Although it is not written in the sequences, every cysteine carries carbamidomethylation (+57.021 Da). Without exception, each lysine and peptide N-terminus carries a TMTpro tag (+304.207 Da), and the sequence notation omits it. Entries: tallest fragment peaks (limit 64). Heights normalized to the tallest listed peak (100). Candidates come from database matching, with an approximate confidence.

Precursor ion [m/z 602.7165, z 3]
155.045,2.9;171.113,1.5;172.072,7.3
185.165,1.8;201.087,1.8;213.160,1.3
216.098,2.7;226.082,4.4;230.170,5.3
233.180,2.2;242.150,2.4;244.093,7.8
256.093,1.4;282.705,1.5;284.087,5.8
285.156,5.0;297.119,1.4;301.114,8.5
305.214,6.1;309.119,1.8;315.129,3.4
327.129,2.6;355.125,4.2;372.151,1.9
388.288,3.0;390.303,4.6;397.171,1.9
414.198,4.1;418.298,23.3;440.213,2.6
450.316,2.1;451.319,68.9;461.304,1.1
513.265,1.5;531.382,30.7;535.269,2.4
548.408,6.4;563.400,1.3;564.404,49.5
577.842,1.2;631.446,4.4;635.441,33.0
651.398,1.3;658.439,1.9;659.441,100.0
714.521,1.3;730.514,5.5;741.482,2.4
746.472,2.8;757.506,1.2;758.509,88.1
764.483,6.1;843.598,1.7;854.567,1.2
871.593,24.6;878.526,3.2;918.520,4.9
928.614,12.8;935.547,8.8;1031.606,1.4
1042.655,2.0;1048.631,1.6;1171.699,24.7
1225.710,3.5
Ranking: {"ILQVLGNEALK": 0.99}
Modifications: only the fixed ones; Calculated mass: 1805.1272 Da; Precursor mass error: +0.3 ppm; Matched intensity: 91%; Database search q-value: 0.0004; From protein: Unconventional myosin-Ic (MYO1C, A0A9F2R652); Protein's organism: Python bivittatus; Measured neutral mass: 1805.128 Da; Order taken from the database: none
Marked peaks: [(659.441, "b3"), (758.509, "b4"), (451.319, "y1"), (564.404, "y2"), (635.441, "y3"), (531.382, "b2"), (1171.699, "b8"), (871.593, "b5"), (418.298, "b1"), (928.614, "b6"), (935.547, "y6"), (301.114, "int. GNE"), (244.093, "int. NE"), (172.072, "int. GN"), (764.483, "y4"), (305.214, "intact tag"), (730.514, "a4"), (285.156, "int. LGN"), (918.520, "y6-NH3"), (390.303, "a1"), (631.446, "a3"), (226.082, "int. NE-H2O"), (414.198, "int. LGNE"), (1225.710, "b9-NH3"), (315.129, "int. NEA"), (878.526, "y5"), (746.472, "y4-H2O"), (216.098, "int. NE-CO"), (242.150, "int. LQ"), (741.482, "b4-NH3"), (1042.655, "b7"), (372.151, "int. GNEA"), (201.087, "int. EA"), (185.165, "int. VL-CO"), (843.598, "a5"), (1048.631, "y7"), (282.705, "y2++"), (171.113, "int. LG"), (297.119, "int. NEA-H2O"), (1031.606, "y7-NH3"), (213.160, "int. VL"), (854.567, "b5-NH3")]

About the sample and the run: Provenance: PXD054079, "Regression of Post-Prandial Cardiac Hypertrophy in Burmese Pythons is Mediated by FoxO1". Organism: Python bivittatus. Experimental condition: material: heart ventricle tissue; mixed: pooled feeding timepoints (TMT multiplex). The proteins had been digested by trypsin. Instrument: Q Exactive HF-X. Charge deconvolution was applied to those fragments whose charge was readable.